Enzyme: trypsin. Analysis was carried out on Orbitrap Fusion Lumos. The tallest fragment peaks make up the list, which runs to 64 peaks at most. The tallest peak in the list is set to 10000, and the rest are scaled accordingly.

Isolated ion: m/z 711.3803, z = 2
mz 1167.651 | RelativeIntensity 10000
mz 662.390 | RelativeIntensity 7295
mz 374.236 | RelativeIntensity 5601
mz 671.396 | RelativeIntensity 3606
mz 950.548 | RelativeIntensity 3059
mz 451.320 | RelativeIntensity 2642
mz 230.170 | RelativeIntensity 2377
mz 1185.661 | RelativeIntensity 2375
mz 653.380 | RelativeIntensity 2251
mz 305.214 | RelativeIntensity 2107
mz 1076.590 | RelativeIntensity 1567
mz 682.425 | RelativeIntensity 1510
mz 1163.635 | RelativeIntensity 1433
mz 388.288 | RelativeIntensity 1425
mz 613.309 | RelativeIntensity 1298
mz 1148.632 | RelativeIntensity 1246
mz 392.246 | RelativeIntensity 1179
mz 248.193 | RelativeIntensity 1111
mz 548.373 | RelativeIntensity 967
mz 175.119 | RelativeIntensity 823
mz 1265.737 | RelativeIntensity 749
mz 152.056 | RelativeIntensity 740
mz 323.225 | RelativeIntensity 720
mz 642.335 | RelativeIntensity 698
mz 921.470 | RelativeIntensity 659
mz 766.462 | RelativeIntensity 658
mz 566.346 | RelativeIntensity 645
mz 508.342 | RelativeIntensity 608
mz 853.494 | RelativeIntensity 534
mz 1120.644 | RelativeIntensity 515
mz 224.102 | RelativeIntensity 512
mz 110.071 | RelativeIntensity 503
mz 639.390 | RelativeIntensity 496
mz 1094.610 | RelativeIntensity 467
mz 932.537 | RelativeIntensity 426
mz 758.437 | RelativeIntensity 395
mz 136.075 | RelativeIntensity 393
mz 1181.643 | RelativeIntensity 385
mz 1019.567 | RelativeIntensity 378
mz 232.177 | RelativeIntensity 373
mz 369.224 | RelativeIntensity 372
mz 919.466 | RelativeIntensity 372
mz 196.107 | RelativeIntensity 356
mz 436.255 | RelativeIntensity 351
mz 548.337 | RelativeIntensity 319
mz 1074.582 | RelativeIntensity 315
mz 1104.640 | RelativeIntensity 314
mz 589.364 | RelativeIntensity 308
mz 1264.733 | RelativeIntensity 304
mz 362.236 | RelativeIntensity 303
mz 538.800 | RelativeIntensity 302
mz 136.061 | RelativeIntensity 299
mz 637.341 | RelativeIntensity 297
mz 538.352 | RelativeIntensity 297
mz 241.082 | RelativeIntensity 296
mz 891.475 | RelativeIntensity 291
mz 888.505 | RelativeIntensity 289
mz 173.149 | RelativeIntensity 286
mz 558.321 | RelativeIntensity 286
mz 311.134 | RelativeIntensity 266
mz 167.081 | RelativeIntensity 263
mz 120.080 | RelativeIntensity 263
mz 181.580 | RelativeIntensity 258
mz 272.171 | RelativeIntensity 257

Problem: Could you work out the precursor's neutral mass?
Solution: 1420.746 Da, where the mass equals 2 times (m/z − 1.00728).

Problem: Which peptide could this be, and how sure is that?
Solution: (tmtpro)-S(ph)PSLDSK(tmtpro), 0.95

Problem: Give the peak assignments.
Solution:
305.21 intact tag
451.32 y1
538.35 y2
558.32 b3-98
653.38 y3
662.39 precursor-98^2
766.46 y4
853.49 y5
932.54 y6-18
950.55 y6